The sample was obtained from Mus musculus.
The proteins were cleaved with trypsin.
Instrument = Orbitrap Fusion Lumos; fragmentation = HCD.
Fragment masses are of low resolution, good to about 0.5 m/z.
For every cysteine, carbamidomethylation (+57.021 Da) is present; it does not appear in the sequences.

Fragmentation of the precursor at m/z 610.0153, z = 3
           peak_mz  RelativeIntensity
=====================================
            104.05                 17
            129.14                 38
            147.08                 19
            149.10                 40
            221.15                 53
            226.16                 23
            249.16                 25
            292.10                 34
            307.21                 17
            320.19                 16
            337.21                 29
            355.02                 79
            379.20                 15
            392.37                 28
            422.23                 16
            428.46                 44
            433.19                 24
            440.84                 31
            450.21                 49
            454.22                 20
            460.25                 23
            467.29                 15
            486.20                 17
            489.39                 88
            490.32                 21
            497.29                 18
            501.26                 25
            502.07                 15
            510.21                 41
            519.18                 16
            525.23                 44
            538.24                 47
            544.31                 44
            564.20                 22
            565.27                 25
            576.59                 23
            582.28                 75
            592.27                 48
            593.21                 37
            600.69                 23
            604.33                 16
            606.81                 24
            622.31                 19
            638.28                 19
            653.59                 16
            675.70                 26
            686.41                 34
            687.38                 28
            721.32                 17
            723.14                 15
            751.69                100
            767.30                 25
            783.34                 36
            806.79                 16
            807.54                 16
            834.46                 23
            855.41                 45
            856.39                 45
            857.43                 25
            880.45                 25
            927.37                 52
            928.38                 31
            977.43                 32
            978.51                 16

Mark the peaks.
y14++ 751.69; y9++ 489.39; b6-H2O+ 592.27; y7+ 783.34; y6+ 686.41; y9+ 977.43; y8++ 440.84; y7++ 392.37; y8+ 880.45; y16+++ 576.59; y4+ 460.25; y12++ 653.59; precursor-H2O+++ 604.33; y9+ isotope 978.51; b7+ 723.14

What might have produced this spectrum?
TPQPVSIKPPPPEVVSR (prob. 0.99)

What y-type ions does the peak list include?
y4, y6, y7, y8, y9, y12, y14 and y16.